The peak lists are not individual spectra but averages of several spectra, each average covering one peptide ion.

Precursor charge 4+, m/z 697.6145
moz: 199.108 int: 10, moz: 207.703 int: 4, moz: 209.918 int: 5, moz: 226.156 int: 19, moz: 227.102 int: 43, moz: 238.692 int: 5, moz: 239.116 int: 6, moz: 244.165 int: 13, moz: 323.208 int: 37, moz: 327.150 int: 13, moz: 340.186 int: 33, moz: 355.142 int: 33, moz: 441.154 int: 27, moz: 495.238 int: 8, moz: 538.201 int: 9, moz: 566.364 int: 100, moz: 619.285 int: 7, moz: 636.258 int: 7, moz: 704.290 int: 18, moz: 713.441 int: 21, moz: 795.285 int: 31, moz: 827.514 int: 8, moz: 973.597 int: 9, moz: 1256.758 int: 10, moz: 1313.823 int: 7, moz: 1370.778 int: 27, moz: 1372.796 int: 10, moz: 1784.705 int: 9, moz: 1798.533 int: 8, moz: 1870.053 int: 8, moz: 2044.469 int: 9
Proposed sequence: THTCPPC(cam)PAPELLGGPSVFLFPPKPK, probability 90%
Modified residues: carbamidomethylation on C7
Elemental formula: C130H199N31O33S2
Calculated monoisotopic mass: 2786.4288 Da
Bonds covered: 7 of 25
Stretches of unproven order: T1-H2, T3-L13, P16-V18, F19-L20, P22-K24, P25-K26
Labelled peaks: 226.156 y2-H2O; 239.116 b2; 244.165 y2; 323.208 int(PPK); 340.186 int(PEL); 355.142 int(PPC(cam)); 566.364 y5; 619.285 b6-H2O; 713.441 y6; 973.597 y8; 1256.758 y11; 1370.778 y13

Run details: How were the ions fragmented? By HCD.